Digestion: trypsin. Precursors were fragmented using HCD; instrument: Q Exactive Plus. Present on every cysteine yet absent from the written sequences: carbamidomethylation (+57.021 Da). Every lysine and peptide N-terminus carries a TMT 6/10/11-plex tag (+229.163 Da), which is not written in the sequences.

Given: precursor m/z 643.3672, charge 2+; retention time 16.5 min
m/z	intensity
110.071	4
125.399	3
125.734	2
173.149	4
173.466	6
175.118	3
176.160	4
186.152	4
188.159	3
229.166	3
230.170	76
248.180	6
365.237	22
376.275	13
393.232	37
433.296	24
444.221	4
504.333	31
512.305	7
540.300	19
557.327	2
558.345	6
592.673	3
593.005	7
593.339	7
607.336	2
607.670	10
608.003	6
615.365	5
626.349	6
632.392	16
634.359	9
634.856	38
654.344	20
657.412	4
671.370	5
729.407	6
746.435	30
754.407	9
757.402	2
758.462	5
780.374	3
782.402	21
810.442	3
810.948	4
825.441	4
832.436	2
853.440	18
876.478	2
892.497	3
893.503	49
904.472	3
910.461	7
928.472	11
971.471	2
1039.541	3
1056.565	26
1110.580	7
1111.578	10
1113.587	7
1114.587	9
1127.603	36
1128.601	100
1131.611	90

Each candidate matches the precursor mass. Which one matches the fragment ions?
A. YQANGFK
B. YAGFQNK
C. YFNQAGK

C.

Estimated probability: 99%
Peaks accounted for: intact tag 230.170 | a1 365.237 | y1 376.275 | b1 393.232 | y2 433.296 | y3 504.333 | a2 512.305 | b2 540.300 | y4-NH3 615.365 | a3 626.349 | y4 632.392 | precursor-H2O++ 634.359 | precursor-NH3++ 634.856 | b3 654.344 | y5-NH3 729.407 | y5 746.435 | a4 754.407 | b4 782.402 | a5 825.441 | b5 853.440 | y6-NH3 876.478 | y6 893.503 | b6 910.461